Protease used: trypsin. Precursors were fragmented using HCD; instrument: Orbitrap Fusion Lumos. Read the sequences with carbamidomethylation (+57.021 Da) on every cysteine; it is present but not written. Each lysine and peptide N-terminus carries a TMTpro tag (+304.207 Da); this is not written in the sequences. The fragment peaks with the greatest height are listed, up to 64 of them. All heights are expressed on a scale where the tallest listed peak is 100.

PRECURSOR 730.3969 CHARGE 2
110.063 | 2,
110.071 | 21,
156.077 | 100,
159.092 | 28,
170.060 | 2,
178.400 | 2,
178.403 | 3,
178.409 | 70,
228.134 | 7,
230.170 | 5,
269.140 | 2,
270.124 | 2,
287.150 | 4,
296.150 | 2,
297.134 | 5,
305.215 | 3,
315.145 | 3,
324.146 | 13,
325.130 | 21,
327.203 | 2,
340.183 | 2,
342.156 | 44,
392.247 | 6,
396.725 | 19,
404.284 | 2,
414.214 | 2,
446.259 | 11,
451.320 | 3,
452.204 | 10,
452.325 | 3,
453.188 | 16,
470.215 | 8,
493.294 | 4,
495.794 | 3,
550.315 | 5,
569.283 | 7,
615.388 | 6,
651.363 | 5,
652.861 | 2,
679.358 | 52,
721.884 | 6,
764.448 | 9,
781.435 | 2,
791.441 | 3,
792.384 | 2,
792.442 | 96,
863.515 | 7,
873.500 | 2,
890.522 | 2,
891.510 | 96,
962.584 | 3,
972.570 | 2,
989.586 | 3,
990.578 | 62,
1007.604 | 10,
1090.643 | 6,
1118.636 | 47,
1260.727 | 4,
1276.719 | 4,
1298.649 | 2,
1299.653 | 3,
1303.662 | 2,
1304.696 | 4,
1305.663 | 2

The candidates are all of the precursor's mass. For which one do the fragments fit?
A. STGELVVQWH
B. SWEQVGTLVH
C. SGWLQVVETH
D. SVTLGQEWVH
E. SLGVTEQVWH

A, peptide STGELVVQWH. A count of matched b and y ions gives 13 for A, 3 for B, 3 for C, 4 for D and 7 for E.

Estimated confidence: firm
Labelled peaks:
156.077	y1 +H
342.156	y2 +W
470.215	y3 +Q
569.283	y4 +V
781.435	y6 +LV
392.247	b1 +S
493.294	b2 +T
550.315	b3 +G
679.358	b4 +E
792.442	b5 +L
891.510	b6 +V
990.578	b7 +V
1118.636	b8 +Q
324.146	y2-H2O
452.204	y3-H2O
453.188	y3-NH3
873.500	b6-H2O
972.570	b7-H2O
651.363	a4
764.448	a5
863.515	a6
962.584	a7
1090.643	a8
721.884	parent-NH3++
228.134	int. VQ
287.150	int. QW-CO
315.145	int. QW
327.203	int. VVQ
414.214	int. VQW
110.071	imm H
159.092	imm W
305.215	tag ion